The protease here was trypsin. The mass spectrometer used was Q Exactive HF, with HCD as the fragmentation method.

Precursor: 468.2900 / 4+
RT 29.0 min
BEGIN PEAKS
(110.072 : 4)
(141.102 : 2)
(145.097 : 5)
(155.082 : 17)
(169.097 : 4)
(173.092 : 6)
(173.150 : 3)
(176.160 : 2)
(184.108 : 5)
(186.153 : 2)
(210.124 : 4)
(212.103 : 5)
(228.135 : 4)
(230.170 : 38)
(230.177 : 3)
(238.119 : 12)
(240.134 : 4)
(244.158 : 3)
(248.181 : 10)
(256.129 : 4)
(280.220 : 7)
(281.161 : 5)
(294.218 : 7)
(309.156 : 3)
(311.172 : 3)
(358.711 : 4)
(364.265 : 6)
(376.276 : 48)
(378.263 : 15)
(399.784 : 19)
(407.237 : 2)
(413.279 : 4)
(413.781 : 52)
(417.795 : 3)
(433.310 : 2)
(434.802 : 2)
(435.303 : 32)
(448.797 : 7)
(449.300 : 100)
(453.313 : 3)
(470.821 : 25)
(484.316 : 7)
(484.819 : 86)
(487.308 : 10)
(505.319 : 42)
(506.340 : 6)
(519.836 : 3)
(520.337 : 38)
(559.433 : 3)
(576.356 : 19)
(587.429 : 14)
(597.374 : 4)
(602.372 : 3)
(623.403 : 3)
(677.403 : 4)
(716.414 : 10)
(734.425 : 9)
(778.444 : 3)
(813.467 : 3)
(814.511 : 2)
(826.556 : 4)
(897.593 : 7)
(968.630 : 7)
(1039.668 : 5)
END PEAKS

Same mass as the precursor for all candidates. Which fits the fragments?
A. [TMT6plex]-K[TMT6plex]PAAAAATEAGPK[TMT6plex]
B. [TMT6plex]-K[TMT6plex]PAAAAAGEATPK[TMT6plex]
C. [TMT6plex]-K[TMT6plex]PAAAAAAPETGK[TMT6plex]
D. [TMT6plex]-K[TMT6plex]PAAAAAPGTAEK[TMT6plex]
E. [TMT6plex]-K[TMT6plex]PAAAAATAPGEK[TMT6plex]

D - [TMT6plex]-K[TMT6plex]PAAAAAPGTAEK[TMT6plex].

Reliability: confident
Annotated peaks: internal PA-CO 141.102 | internal TA-CO 145.097 | internal PG 155.082 | internal PA 169.097 | internal TA 173.092 | tag ion 230.170 | internal PGT-H2O 238.119 | internal PAA 240.134 | y2-H2O(2+) 244.158 | internal PGT 256.129 | b1(2+) 294.218 | internal PAAA 311.172 | y5-H2O(2+) 358.711 | y1 376.276 | b3(2+) 378.263 | y6-H2O(2+) 407.237 | b4(2+) 413.781 | b5(2+) 449.300 | b6(2+) 484.819 | y2-H2O 487.308 | y2 505.319 | b7(2+) 520.337 | a1 559.433 | y3 576.356 | b1 587.429 | b9(2+) 597.374 | y4 677.403 | y5-H2O 716.414 | y5 734.425 | y6-H2O 813.467 | b4 826.556 | b5 897.593 | b6 968.630 | b7 1039.668